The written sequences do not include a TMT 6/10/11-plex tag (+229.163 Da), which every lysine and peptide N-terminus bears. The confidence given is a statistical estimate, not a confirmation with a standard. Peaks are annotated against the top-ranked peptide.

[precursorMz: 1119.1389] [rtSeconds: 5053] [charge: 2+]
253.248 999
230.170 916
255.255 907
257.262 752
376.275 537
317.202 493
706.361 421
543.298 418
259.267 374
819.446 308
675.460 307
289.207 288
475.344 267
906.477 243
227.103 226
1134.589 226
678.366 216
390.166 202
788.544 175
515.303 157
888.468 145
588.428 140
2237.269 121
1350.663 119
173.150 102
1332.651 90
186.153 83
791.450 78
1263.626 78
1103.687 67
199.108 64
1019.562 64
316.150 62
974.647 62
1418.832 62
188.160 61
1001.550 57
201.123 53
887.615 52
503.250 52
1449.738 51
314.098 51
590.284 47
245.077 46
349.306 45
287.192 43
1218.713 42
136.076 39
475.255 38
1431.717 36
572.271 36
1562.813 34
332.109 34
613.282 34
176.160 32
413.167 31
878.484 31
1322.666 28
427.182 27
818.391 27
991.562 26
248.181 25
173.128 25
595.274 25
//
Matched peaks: 376.275 -> y1 | 475.344 -> y2 | 588.428 -> y3 | 675.460 -> y4 | 788.544 -> y5 | 887.615 -> y6 | 974.647 -> y7 | 1103.687 -> y8 | 1218.713 -> y9 | 1418.832 -> y11 | 317.202 -> b1 | 543.298 -> b3 | 706.361 -> b4 | 819.446 -> b5 | 906.477 -> b6 | 1019.562 -> b7 | 1134.589 -> b8 | 1263.626 -> b9 | 1350.663 -> b10 | 1449.738 -> b11 | 1562.813 -> b12 | 888.468 -> b6-H2O | 1001.550 -> b7-H2O | 1332.651 -> b10-H2O | 1431.717 -> b11-H2O | 289.207 -> a1 | 515.303 -> a3 | 678.366 -> a4 | 791.450 -> a5 | 878.484 -> a6 | 991.562 -> a7 | 1322.666 -> a10 | 2237.269 -> p | 173.128 -> int LS-CO | 199.108 -> int PE-CO | 201.123 -> int LS | 227.103 -> int PE | 245.077 -> int N[+0.9840]E | 314.098 -> int N[+0.9840]ES-H2O | 316.150 -> int SLN[+0.9840] | 332.109 -> int N[+0.9840]ES | 390.166 -> int PEY | 503.250 -> int PEYL | 590.284 -> int PEYLS | 136.076 -> Imm-Y | 230.170 -> whole tag
Peptide candidates:
1. SPEYLSLN[+0.9840]ESVISLVK - 99%
Calculated mass: 2236.2608 Da | Precursor mass error: +1.1 ppm | Bonds covered: 14 of 15 | Protein match: Protein DJ-1 D (KIW84_054138, A0A9D4WV12) | Organism: Pisum sativum | Residues the ladder does not order: P2-E3

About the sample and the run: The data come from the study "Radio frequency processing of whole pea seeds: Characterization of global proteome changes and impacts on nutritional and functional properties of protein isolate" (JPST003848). This one is from Lathyrus oleraceus subsp. oleraceus. Conditions of this sample: material: seed protein isolate. Cleavage enzyme: trypsin. The measurements were made on Q Exactive.